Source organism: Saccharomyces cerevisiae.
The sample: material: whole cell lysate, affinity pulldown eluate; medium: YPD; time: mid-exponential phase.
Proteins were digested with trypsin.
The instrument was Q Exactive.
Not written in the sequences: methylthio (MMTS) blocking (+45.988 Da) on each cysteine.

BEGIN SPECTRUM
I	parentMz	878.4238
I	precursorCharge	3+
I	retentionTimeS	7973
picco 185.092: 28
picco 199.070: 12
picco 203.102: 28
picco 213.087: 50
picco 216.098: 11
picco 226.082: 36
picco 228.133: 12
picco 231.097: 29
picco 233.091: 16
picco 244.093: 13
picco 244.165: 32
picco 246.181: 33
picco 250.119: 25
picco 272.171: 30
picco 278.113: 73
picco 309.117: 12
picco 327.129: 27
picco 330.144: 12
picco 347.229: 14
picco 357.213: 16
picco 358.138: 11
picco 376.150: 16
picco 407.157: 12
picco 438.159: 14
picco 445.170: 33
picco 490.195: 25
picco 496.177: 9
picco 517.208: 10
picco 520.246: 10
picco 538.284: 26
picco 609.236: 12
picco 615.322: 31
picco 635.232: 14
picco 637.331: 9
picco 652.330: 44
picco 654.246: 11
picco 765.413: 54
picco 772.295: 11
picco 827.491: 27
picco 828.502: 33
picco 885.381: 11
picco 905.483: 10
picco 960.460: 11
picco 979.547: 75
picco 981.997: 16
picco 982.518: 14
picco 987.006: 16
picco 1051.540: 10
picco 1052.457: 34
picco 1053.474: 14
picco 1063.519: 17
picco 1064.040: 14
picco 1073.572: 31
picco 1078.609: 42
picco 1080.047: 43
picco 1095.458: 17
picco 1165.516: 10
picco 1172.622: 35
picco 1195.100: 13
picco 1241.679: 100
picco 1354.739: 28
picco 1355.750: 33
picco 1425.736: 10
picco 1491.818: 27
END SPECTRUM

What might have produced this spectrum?
ETYNYNNNEHIYVTLLNYEVK
Confidence: firm, 99%
Not ruled out: none in contention

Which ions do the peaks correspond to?
1241.679 y10 | 979.547 y8 | 278.113 int YN | 765.413 y6 | 213.087 b2-H2O | 652.330 y5 | 1078.609 y9 | 226.082 int NE-H2O | 246.181 y2 | 1355.750 y11 13C | 231.097 b2 | 203.102 a2 | 1354.739 y11 | 1491.818 y12 | 538.284 y4 | 490.195 b4-H2O | 250.119 int YN-CO | 1063.519 y17^2 | 357.213 y3-H2O | 981.997 y16^2 | 376.150 b3-H2O | 244.093 int NE | 228.133 int LN | 407.157 int NYE | 654.246 b5-NH3 | 216.098 int NE-CO

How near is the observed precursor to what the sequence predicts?
From the calculated m/z, 878.4221, an error of +1.9 ppm follows.